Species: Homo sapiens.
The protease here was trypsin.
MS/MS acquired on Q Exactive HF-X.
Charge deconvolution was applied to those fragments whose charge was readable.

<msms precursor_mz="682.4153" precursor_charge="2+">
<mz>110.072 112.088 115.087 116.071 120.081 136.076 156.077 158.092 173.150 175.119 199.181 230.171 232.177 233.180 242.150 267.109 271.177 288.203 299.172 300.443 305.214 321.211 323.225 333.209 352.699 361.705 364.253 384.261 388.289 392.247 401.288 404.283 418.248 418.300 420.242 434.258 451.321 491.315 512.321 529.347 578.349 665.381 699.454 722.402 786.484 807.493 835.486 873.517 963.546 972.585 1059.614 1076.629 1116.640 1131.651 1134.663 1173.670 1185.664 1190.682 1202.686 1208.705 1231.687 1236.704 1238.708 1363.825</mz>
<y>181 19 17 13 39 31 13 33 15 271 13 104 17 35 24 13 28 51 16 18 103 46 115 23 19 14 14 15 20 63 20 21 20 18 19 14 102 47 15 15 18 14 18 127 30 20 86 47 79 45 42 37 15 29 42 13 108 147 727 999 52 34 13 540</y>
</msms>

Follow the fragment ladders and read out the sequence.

The precursor ion at m/z 682.4153 carries charge 2+, so its neutral mass is 1362.816 Da.

y series, reading in from the C-terminus, initial value water plus a proton (19.018):
y1 175.119: +156.101 = R
y2 288.203: +113.084 = L/I
y3 401.288: +113.085 = L/I
y4 529.347: +128.059 = Q
y6 699.454: +170.107 = a gap that could be A + V, or G + L/I
y7 786.484: +87.030 = S
y8 873.517: +87.033 = S
y9 972.585: +99.068 = V
Intact peptide (MH+) less the final y ion: 391.24 = S with the terminal +304.21

The b-ion series, read from the N-terminus, with a start of 1.007 (one proton):
b1 392.247: +391.240 = S with the terminal +304.21
b2 491.315: +99.068 = V
b3 578.349: +87.034 = S
b4 665.381: +87.032 = S
b5 722.402: +57.021 = G
b6 835.486: +113.084 = L/I
b7 963.546: +128.060 = Q
b8 1076.629: +113.083 = L/I
Delta (MH+ - H2O - last b): 269.18 = a gap that could be L/I + R

Match: [+304.2071]-SVSSGIQLIR, calculated mass 1362.816 Da. The mass differences alone cannot distinguish L from I.

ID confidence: high
Peaks accounted for:
| m/z | ion |
|---|---|
| 175.119 | y1 |
| 288.203 | y2 |
| 401.288 | y3 |
| 529.347 | y4 |
| 699.454 | y6 |
| 786.484 | y7 |
| 873.517 | y8 |
| 972.585 | y9 |
| 392.247 | b1 |
| 491.315 | b2 |
| 578.349 | b3 |
| 665.381 | b4 |
| 722.402 | b5 |
| 835.486 | b6 |
| 963.546 | b7 |
| 1076.629 | b8 |
| 158.092 | y1-NH3 |
| 271.177 | y2-NH3 |
| 384.261 | y3-NH3 |
| 512.321 | y4-NH3 |
| 364.253 | a1 |
| 807.493 | a6 |
| 1363.825 | prec |
| 299.172 | internal GIQ |
| 112.088 | imm R-NH3 |
| 305.214 | whole tag |